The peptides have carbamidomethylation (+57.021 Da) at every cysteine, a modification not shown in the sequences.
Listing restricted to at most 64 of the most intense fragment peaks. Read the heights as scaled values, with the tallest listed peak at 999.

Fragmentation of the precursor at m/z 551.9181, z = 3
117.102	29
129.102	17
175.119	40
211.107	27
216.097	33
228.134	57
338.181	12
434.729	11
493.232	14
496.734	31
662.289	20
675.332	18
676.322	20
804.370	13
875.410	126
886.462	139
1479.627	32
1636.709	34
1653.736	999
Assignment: FRDQDLASCDRDR - uncertain
Ions assigned: 175.119 y1; 496.734 y8 2+; 662.289 b5; 1479.627 b12; 1653.736 prec

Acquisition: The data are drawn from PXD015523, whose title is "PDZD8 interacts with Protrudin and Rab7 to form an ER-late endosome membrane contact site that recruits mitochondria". The biological material was derived from Homo sapiens. Recorded for this sample: strain: HCT116; material: cells; treatment: DSP crosslinking; extract: immunoprecipitation, on-bead tryptic digest. enzyme=trypsin. Source instrument: Q Exactive Plus. Fragment m/z values are singly charged equivalents where a charge could be assigned, and as recorded otherwise.